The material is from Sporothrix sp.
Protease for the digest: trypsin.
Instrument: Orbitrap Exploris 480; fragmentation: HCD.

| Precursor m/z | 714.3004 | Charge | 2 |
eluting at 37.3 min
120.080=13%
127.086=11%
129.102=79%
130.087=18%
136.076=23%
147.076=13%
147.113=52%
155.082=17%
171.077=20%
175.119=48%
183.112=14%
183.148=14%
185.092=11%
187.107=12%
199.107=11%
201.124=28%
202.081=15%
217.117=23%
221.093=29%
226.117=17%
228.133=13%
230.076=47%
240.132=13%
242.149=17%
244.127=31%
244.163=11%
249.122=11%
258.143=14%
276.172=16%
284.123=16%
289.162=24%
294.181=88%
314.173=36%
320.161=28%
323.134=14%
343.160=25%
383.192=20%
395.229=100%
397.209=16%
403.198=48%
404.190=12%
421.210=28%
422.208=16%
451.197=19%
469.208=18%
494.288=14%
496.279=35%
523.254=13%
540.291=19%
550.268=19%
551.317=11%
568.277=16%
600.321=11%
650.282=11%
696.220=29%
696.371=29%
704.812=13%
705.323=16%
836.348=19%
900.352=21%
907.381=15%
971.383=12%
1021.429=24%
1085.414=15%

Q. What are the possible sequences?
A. NDLNASDM[+15.9949]FDNR [very strong, 99%]

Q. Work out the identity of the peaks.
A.
y1 +R 175.119
y2 +N 289.162
y3 +D 404.190
y7 900.352
y8 +A 971.383
y9 +N 1085.414
b2 +ND 230.076
b3 +L 343.160
y7-CH4SO 836.348
y9-CH4SO 1021.429
a2 202.081
immonium F 120.080